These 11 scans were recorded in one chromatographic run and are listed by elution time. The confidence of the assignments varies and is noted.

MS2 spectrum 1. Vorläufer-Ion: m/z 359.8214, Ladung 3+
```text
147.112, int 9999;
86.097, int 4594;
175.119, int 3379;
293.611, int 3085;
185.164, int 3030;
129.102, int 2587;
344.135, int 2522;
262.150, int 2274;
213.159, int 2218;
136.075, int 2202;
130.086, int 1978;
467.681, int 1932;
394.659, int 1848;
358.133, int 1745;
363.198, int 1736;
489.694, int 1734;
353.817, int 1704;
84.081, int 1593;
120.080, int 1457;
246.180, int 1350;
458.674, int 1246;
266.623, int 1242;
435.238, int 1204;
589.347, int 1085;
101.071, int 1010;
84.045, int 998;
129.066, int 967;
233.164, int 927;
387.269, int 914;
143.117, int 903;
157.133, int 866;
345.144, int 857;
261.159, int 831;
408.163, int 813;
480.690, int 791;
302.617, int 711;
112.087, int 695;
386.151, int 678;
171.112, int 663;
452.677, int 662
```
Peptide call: VYLGDETSR + a calcium ion in place of two protons (+37.947 Da) (site open), probability 90%
Fragment annotation: 84.045 [immonium E-H2O], 86.097 [immonium L/I], 112.087 [immonium R-NH3], 136.075 [immonium Y], 175.119 [y1], 262.150 [y2], 353.817 [precursor-H2O+++], 363.198 [y3], 408.163 [y7++], 480.690 [y8-H2O++], 489.694 [y8++]

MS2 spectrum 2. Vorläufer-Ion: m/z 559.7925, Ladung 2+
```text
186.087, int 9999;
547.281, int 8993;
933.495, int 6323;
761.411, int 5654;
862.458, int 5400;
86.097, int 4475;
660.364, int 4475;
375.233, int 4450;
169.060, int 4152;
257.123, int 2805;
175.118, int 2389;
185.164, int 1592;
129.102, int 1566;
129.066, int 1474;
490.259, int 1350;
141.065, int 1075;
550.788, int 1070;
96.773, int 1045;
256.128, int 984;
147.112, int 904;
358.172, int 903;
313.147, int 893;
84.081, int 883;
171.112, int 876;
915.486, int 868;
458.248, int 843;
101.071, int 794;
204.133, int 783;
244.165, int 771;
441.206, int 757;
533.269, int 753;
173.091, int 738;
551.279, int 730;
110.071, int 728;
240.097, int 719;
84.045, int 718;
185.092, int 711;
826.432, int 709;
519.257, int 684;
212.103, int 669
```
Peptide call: GQATTLGN[+0.9840]SLR, probability 99%
Fragment annotation: 84.045 [immonium Q-NH3], 86.097 [immonium L/I], 101.071 [immonium Q], 169.060 [b2-NH3], 171.112 [internal LG], 173.091 [internal AT], 175.118 [y1], 186.087 [b2], 240.097 [b3-NH3], 257.123 [b3], 358.172 [b4], 375.233 [y3], 441.206 [b5-H2O], 458.248 [y9-H2O++], 490.259 [y4], 547.281 [y5], 550.788 [precursor-H2O++], 551.279 [precursor-NH3++], 660.364 [y6], 761.411 [y7], 862.458 [y8], 915.486 [y9-H2O], 933.495 [y9]

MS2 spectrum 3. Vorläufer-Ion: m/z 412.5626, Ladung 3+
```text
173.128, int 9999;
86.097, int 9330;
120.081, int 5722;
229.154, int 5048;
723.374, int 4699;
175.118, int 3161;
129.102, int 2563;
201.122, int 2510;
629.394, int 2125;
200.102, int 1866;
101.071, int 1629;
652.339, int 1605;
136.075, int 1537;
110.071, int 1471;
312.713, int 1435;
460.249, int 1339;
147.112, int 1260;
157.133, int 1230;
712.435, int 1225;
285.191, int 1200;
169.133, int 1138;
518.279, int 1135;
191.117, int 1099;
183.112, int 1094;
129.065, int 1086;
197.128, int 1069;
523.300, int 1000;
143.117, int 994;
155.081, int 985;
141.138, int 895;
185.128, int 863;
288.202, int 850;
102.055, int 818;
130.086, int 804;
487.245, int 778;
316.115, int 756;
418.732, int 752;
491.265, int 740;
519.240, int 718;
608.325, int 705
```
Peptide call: TVAGAIAEYK[+57.0215]R, probability 70%
Fragment annotation: 86.097 [immonium L/I], 101.071 [internal AG-CO], 102.055 [immonium E], 129.065 [internal AG], 136.075 [immonium Y], 157.133 [internal AI-CO], 173.128 [a2], 175.118 [y1], 183.112 [b2-H2O], 185.128 [internal AI], 200.102 [internal AGA], 201.122 [b2], 418.732 [y6++], 518.279 [y9++], 523.300 [y3], 652.339 [y4], 723.374 [y5]

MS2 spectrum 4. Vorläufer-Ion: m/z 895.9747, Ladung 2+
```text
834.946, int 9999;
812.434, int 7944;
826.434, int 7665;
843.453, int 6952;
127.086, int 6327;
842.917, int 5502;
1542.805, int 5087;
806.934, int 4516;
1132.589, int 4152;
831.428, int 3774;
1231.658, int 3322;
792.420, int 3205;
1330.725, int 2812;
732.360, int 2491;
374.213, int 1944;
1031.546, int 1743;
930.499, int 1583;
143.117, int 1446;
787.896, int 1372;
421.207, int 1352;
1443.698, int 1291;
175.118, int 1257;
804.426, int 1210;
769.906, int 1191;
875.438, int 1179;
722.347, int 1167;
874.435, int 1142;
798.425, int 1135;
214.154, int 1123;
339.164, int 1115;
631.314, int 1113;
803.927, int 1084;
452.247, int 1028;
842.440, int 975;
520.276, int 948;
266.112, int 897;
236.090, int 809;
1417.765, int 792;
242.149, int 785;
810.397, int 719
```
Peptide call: MK[+114.0317]SVVTTVVTAADAAGR, probability 55%
Fragment annotation: 175.118 [y1], 374.213 [y4], 631.314 [y7], 732.360 [y8], 831.428 [y9], 930.499 [y10], 1031.546 [y11], 1132.589 [y12], 1231.658 [b11], 1330.725 [y14], 1417.765 [y15]

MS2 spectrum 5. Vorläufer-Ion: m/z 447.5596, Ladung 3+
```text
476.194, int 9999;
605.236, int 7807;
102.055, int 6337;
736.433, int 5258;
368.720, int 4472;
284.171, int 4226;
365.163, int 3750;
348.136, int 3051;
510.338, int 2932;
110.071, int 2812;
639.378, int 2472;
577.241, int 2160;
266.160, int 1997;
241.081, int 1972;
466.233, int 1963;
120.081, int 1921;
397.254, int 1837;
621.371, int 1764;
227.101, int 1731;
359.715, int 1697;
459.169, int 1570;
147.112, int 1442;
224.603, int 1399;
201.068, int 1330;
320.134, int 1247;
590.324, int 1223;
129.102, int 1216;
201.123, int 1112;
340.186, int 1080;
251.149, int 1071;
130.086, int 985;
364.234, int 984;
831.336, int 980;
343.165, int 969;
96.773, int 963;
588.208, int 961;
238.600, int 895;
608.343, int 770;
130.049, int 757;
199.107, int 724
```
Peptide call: no confident match

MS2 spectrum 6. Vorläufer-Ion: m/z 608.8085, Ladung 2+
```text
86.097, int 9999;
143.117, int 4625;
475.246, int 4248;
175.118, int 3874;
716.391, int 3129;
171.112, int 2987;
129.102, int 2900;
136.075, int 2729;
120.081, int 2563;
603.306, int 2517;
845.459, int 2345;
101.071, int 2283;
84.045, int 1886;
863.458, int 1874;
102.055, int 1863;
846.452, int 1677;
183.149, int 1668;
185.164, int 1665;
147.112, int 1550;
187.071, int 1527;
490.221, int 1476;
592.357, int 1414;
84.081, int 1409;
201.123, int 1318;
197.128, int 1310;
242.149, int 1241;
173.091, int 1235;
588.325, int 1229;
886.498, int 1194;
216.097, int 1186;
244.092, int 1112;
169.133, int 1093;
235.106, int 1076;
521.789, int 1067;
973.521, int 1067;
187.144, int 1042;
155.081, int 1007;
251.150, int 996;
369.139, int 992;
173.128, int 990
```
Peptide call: EAEGLLLEEGR picked at isotope +1, probability 90%
Fragment annotation: 84.045 [immonium E-H2O], 86.097 [immonium L/I], 102.055 [a1], 173.091 [a2], 175.118 [y1], 369.139 [b4-H2O], 490.221 [y4], 603.306 [y5], 716.391 [y6], 886.498 [y8]

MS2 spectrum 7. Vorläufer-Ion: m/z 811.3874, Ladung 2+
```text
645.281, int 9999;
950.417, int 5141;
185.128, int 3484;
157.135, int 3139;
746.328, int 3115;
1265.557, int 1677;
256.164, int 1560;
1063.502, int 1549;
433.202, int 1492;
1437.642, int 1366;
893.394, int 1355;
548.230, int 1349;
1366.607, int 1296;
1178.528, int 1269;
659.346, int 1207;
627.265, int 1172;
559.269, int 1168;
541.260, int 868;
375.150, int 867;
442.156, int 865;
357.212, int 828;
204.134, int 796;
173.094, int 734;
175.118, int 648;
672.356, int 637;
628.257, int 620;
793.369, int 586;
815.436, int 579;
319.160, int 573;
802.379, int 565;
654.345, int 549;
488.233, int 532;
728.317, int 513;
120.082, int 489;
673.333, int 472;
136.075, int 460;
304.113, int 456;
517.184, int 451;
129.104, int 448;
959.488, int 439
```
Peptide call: AIATSDLGFTPN[+0.9840]NDGK, probability 85%; else AIATSDLGFTPNN[+0.9840]DGK, probability 10%
Localization is not certain.
Fragment annotation under the best match: 120.082 [immonium F], 157.135 [a2], 185.128 [b2], 204.134 [y2], 256.164 [b3], 304.113 [internal TSD], 319.160 [y3], 357.212 [b4], 375.150 [internal ATSD], 433.202 [y4], 442.156 [internal PN[+0.9840]ND], 541.260 [b6-H2O], 548.230 [y5], 559.269 [b6], 627.265 [y6-H2O], 628.257 [y6-NH3], 645.281 [y6], 654.345 [b7-H2O], 672.356 [b7], 728.317 [y7-H2O], 746.328 [y7], 802.379 [precursor-H2O++], 893.394 [y8], 950.417 [y9], 959.488 [b10-H2O], 1063.502 [y10], 1178.528 [y11], 1265.557 [y12], 1366.607 [y13], 1437.642 [y14]

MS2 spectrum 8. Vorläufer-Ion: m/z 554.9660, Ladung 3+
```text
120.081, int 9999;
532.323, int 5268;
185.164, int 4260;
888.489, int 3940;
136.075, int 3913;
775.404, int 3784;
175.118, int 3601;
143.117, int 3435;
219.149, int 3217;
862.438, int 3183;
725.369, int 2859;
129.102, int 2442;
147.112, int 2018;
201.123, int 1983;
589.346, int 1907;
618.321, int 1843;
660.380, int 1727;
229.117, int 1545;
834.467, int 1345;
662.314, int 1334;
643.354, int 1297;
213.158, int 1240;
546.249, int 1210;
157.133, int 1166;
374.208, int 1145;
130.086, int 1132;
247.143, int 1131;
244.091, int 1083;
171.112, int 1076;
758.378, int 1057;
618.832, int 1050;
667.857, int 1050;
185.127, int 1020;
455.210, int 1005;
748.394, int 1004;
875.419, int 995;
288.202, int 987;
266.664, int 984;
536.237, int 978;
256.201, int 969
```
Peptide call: [+57.0215]-LKEM[+15.9949]SLLDQPFIR, probability 60%; else LK[+57.0215]EM[+15.9949]SLLDQPFIR, probability 10%
Localization is not certain.
Fragment annotation under the best match: 120.081 [immonium F], 143.117 [a1], 171.112 [b1], 175.118 [y1], 201.123 [internal SL], 229.117 [internal LD], 244.091 [internal DQ], 266.664 [y4++], 288.202 [y2], 532.323 [y4], 618.321 [y10++], 643.354 [y5-NH3], 660.380 [y5], 662.314 [b5], 758.378 [b6-NH3], 775.404 [b6], 888.489 [b7]

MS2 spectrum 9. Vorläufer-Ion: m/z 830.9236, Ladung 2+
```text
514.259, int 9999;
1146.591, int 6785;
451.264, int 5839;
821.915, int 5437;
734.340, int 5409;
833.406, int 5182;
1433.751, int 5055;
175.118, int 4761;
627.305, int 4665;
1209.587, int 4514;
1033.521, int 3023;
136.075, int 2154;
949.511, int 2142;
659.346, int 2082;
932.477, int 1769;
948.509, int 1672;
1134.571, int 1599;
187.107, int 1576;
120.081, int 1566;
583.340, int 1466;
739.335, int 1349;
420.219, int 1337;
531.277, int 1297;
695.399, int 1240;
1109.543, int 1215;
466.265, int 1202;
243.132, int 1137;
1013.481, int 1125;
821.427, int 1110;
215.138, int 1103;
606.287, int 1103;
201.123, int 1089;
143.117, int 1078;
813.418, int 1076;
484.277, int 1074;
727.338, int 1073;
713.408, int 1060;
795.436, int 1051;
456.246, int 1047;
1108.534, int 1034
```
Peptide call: RLEDLPAPAMDYLR picked at isotope +1, probability 65%
Fragment annotation: 136.075 [immonium Y], 175.118 [y1], 215.138 [internal LE-CO], 243.132 [internal LE], 451.264 [y3], 514.259 [b4], 795.436 [b7], 821.427 [precursor-H2O++], 821.915 [precursor-NH3++], 1146.591 [y10], 1209.587 [b11]

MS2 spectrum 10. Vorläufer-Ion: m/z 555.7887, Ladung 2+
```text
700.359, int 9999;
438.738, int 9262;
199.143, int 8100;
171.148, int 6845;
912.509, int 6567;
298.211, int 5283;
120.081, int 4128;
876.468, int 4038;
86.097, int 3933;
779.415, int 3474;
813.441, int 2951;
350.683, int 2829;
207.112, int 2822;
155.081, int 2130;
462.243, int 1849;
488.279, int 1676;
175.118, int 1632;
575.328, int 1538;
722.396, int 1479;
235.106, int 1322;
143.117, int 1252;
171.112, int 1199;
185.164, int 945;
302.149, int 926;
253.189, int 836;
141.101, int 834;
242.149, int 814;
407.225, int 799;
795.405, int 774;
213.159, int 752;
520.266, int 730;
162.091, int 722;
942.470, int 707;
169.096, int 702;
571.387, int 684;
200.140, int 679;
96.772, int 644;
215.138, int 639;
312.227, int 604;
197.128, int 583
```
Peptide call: FSPGFLWTR, probability 99%
Fragment annotation: 86.097 [immonium L/I], 120.081 [immonium F], 175.118 [y1], 207.112 [a2], 235.106 [b2], 302.149 [internal PGF], 438.738 [y7++], 462.243 [y3], 575.328 [y4], 722.396 [y5], 779.415 [y6], 876.468 [y7]

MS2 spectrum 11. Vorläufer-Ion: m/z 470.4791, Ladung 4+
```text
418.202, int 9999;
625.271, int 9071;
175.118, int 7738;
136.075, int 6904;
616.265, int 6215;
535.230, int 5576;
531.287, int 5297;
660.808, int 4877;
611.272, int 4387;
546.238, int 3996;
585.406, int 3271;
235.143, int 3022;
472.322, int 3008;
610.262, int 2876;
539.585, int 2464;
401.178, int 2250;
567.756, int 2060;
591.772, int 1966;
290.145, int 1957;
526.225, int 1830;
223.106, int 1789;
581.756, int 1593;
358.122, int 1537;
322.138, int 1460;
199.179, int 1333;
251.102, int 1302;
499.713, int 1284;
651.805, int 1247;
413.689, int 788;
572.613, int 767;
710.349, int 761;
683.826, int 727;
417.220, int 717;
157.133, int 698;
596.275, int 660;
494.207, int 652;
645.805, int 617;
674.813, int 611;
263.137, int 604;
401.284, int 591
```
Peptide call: YVSYALLAGDASVLQDR with a potassium ion in place of a proton (+37.956 Da) (unlocalised), probability 90%
Fragment annotation: 136.075 [immonium Y], 175.118 [y1], 223.106 [internal SY-CO], 235.143 [a2], 251.102 [internal SY], 263.137 [b2], 290.145 [y2], 322.138 [internal SYA], 401.178 [y3-NH3], 418.202 [y3], 499.713 [y9++], 526.225 [y10-H2O++], 531.287 [y4], 535.230 [y10++], 591.772 [y11++], 683.826 [y13++]

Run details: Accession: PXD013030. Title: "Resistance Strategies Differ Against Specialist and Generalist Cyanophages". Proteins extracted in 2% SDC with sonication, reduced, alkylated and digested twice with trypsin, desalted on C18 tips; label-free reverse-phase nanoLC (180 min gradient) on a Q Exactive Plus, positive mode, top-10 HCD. Conditions of this sample: organism: Synechococcus; treatment: cyanophage infection. Enzymatic digestion was performed using trypsin. MS/MS fragmentation: HCD.